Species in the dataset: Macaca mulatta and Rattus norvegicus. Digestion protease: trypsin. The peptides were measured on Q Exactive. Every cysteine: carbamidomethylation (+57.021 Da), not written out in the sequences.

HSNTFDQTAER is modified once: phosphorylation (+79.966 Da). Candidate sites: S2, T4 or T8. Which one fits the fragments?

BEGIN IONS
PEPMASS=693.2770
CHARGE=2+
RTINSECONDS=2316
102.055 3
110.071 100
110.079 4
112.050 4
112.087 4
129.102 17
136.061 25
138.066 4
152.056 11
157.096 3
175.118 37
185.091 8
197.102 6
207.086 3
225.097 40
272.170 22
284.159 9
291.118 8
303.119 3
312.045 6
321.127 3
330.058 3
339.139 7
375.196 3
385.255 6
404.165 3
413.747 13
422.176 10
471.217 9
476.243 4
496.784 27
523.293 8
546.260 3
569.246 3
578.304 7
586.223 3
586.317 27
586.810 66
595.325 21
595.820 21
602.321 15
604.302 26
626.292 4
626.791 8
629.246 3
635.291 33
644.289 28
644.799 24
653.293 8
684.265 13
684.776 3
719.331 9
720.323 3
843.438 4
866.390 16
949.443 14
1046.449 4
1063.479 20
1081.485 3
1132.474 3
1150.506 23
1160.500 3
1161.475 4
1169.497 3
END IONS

Site: T4. Peptide: HSNT[+79.9663]FDQTAER. The evidence from b2 at 225.097 and b3 at 339.139 fits T4 and not S2. y5 at 604.302, y6 at 719.331 and y7 at 866.390 will fit T4 but will not fit T8.

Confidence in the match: 99%
Fragment assignments: y1 at 175.118, y3 at 375.196, y4 at 476.243, y5 at 604.302, y6 at 719.331, y7 at 866.390, b2 at 225.097, b3 at 339.139, y8-H3PO4 at 949.443, y9-H3PO4 at 1063.479, y10-H3PO4 at 1150.506, b2-H2O at 207.086, b3-H2O at 321.127, b4-H3PO4 at 422.176, b5-H3PO4 at 569.246, a2 at 197.102, prec-H3PO4²⁺ at 644.289, prec-H2O²⁺ at 684.265, imm E at 102.055, imm H at 110.071, imm R-NH3 at 112.087